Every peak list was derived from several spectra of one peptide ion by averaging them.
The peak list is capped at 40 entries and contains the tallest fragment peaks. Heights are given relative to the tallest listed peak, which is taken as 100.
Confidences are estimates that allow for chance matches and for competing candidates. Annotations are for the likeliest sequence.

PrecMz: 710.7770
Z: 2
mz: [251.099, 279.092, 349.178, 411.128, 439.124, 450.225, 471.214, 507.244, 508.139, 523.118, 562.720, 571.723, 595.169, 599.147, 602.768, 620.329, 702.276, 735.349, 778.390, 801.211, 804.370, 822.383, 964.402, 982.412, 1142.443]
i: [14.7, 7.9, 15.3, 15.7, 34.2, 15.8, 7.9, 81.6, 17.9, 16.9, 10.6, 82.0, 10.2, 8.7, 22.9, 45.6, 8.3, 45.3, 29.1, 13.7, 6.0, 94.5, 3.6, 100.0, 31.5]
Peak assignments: a(2)+ 251.099 | b(2)+ 279.092 | y(3)+ 349.178 | a(3)+ 411.128 | b(3)+ 439.124 | y(4)+ 450.225 | y(5)+ 507.244 | internal C[Carbamidomethyl]C[Carbamidomethyl]SD 523.118 | y(10)-H2O++ 562.720 | y(10)++ 571.723 | b(4)+ 599.147 | y(6)+ 620.329 | y(7)+ 735.349 | b(6)+ 801.211 | y(8)-H2O+ 804.370 | y(8)+ 822.383 | y(9)-H2O+ 964.402 | y(9)+ 982.412 | y(10)+ 1142.443
Top candidate: DYC[Carbamidomethyl]C[Carbamidomethyl]SDLGTSSR
Probability correct: 99%
Alternatives: none close
Modifications: carbamidomethylation on C3 and carbamidomethylation on C4
Chemical formula: C54H85N17O24S2
Bonds covered: 8 of 11

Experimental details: Source organism: Zea mays. Fragmentation: CID.